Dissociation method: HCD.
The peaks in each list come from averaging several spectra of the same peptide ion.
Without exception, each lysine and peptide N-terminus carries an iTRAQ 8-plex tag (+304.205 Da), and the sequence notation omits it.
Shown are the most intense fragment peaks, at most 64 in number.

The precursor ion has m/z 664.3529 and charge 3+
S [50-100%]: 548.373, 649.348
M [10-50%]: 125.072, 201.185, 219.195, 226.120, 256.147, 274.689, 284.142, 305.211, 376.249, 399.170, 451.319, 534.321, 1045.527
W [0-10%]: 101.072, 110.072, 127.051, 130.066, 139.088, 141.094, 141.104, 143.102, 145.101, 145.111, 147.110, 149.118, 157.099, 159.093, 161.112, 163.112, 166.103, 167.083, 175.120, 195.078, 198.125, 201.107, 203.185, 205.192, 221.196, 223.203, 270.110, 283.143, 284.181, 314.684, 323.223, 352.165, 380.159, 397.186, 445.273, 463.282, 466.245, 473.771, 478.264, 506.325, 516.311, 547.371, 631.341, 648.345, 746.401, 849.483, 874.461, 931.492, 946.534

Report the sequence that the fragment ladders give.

Precursor m/z 664.3529, charge 3+, neutral mass 1990.037 Da.

y ions, from the C-terminus, starting at water plus a proton (19.018):
y1 451.319: +432.301 = K(+304.21)
y2 548.373: +97.054 = P
y4 849.483: +301.110 = tentatively D + W, order unknown
y5 946.534: +97.051 = P
Delta mass, final y ion to intact peptide (MH+): 1044.51 = residues left unassigned

b series | from N-terminus | start H+ (1.007):
b1 376.249: +375.242 = A with the terminal +304.21
b2 463.282: +87.033 = S
b3 534.321: +71.039 = A
b4 649.348: +115.027 = D
b5 746.401: +97.053 = P
b6 874.461: +128.060 = Q
b7 931.492: +57.031 = G
b8 1045.527: +114.035 = N

Putting the steps together: ASADPQGNP[301.110]PK. This is not a full sequence.

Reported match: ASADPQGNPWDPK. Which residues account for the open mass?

WD weighs 301.106, for the gap of 301.110.
Total: 1990.037 Da calculated, 1990.037 Da from the precursor.

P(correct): 0.99
Assigned peaks: 101.072 = Imm-Q, 159.093 = Imm-W, 198.125 = internal PQ-CO, 226.120 = internal PQ, 256.147 = internal PW-CO, 274.689 = y2++, 283.143 = internal PQG, 284.142 = internal PW, 305.211 = intact tag, 376.249 = b1, 397.186 = internal PQGN, 399.170 = internal PWD, 445.273 = b2-H2O, 451.319 = y1, 463.282 = b2, 473.771 = y5++, 506.325 = a3, 516.311 = b3-H2O, 534.321 = b3, 548.373 = y2, 631.341 = b4-H2O, 649.348 = b4, 746.401 = b5, 849.483 = y4, 874.461 = b6, 931.492 = b7, 946.534 = y5, 1045.527 = b8